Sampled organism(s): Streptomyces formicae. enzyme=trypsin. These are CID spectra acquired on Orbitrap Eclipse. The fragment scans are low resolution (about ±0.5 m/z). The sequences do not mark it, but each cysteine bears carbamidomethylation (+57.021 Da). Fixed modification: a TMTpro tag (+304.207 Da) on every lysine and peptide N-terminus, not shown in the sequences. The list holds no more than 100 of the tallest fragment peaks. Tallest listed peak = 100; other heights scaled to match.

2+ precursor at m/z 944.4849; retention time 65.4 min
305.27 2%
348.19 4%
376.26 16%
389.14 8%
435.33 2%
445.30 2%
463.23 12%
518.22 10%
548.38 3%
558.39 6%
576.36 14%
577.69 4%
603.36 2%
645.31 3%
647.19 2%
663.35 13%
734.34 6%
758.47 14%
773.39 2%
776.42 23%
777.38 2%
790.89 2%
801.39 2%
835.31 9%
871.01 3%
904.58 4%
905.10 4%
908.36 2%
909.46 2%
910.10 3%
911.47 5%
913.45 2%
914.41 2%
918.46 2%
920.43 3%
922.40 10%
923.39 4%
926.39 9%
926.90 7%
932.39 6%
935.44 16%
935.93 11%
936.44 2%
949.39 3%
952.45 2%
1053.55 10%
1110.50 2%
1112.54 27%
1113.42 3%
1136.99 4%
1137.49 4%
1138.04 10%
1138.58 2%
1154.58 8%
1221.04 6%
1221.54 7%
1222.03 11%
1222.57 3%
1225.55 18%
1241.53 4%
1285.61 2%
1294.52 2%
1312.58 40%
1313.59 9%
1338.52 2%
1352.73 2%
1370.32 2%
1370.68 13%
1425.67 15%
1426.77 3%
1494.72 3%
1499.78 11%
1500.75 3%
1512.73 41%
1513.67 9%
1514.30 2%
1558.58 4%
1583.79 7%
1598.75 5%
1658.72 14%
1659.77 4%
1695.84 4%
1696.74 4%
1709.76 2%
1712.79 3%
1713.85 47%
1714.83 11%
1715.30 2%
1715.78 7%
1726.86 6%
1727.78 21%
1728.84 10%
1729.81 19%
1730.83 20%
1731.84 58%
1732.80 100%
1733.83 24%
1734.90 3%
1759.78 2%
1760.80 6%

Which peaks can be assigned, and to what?
348.19  a1
376.26  b1
389.14  y3
435.33  a2
445.30  b2-H2O
463.23  b2
518.22  y4
548.38  a3
558.39  b3-H2O
576.36  b3
645.31  b4-H2O
647.19  y5
663.35  b4
734.34  y6
758.47  b5-H2O
776.42  b5
777.38  b5 isotope
835.31  y7
911.47  a6
932.39  y8-NH3
935.44  parent-H2O^2+
949.39  y8
1053.55  b7
1112.54  y9
1113.42  y9 isotope
1137.49  b8-NH3
1154.58  b8
1225.55  y10
1241.53  b9
1312.58  y11
1313.59  y11 isotope
1352.73  b10-H2O
1370.68  b10
1425.67  y12
1426.77  y12 isotope
1494.72  y13-H2O
1499.78  b11
1500.75  b11 isotope
1512.73  y13
1513.67  y13 isotope
1598.75  b12
1695.84  b13-H2O
1713.85  b13
1714.83  b13 isotope

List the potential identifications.
ASLSLYNTSEEVDR, probability 0.99

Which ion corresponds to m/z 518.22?
What appears at m/z 518.22 is y4, namely the last 4 residues (EVDR), charge 1+.

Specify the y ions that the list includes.
y3, y4, y5, y6, y7, y8, y9, y10, y11, y12 and y13.

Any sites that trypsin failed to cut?
Missed sites: 0.